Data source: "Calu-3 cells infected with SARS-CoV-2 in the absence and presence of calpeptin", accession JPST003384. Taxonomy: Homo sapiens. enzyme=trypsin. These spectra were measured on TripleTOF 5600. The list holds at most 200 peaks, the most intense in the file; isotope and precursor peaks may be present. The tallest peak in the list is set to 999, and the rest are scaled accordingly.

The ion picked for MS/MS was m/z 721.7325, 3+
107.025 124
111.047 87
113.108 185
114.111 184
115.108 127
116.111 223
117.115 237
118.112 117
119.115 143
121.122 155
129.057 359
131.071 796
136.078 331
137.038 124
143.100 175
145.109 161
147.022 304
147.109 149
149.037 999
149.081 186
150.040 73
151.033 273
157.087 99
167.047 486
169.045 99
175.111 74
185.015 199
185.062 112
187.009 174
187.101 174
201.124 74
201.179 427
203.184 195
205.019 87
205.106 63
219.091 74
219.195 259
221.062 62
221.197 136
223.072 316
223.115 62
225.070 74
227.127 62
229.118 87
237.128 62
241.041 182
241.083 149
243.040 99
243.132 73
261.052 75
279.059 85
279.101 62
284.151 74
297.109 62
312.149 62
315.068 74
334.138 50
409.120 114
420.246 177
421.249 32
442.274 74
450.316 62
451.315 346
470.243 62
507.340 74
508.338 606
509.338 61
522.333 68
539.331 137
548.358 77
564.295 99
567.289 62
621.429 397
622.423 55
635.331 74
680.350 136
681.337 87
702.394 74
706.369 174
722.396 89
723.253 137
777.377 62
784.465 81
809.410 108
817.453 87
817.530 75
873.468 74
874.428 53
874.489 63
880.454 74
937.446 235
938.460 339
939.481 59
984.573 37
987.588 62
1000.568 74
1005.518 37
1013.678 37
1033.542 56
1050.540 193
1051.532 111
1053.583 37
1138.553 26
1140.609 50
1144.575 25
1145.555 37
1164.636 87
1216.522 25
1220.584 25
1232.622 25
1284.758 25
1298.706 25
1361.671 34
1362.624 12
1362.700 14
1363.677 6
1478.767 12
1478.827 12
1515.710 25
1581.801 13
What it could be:
  (+304.21)-DM(+15.99)LEAGILDTYLGK(+304.21)	very strong, 99%
Mods: an iTRAQ 8-plex tag on the N-terminus, oxidation on M2 and an iTRAQ 8-plex tag on K14
Theoretical neutral mass: 2162.1754 Da
Precursor mass error: +0.1 ppm
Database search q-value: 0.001
From protein: T-complex protein 1 subunit theta (CCT8, P50990)
Position in protein: 491-504
Protein's organism: Homo sapiens
Order not fixed by the main ion series: M2-L3, D9-Y11
What each peak is:
m/z 451.315: y1
m/z 508.338: y2
m/z 621.429: y3
m/z 1000.568: y6
m/z 420.246: b1
m/z 680.350: b3
m/z 809.410: b4
m/z 880.454: b5
m/z 937.446: b6
m/z 1050.540: b7
m/z 873.468: b6-CH4SO
m/z 1361.671: b10-H2O
m/z 1478.767: b11-CH4SO
m/z 136.078: immonium Y
m/z 113.108: reporter
m/z 114.111: reporter
m/z 115.108: reporter
m/z 116.111: reporter
m/z 117.115: reporter
m/z 118.112: reporter
m/z 119.115: reporter
m/z 121.122: reporter
m/z 421.249: b1 iso1
m/z 509.338: y2 iso1